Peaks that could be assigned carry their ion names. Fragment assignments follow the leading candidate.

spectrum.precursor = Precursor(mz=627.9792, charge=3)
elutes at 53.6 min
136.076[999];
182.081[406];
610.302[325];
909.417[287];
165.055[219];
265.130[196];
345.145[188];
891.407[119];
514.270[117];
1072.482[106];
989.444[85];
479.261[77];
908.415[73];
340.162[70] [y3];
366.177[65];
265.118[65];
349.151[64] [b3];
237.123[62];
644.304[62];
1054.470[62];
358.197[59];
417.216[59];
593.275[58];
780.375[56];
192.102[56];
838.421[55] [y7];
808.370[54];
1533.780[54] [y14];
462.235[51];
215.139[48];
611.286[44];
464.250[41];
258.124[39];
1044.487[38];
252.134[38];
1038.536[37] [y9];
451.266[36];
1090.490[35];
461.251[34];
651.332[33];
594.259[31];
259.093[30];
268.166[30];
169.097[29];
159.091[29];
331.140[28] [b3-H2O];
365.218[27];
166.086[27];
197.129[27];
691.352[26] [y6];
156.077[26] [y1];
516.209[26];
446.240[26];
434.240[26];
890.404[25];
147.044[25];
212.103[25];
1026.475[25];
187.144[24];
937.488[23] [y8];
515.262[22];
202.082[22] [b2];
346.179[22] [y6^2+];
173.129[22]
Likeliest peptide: NSFPAAQQTVFTIHPSH (prob. 90%)
PTMs: none | Precursor mass error: -0.6 ppm | Intensity explained: 8% | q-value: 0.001 | Taxon: Homo sapiens | Precursor neutral mass: 1880.916 Da | Residues whose order the peaks leave open: N1-S2, P4-Q8, T12-H14, P15-S16

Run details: The study's record names Homo sapiens and Human immunodeficiency virus 1. Recorded for this sample: strain: CD4.221-C*12:02; material: B lymphoblastoid cells; treatment: HIV-1 NL4-3 PolV472A infection; genotype: virus Pol V472A mutant; time: 3 days post infection; extract: HLA class I peptides (W6/32 immunoprecipitation); fraction: odd fraction pool. No protease digestion was performed before the peptides were measured. Spectrometer: Q Exactive HF.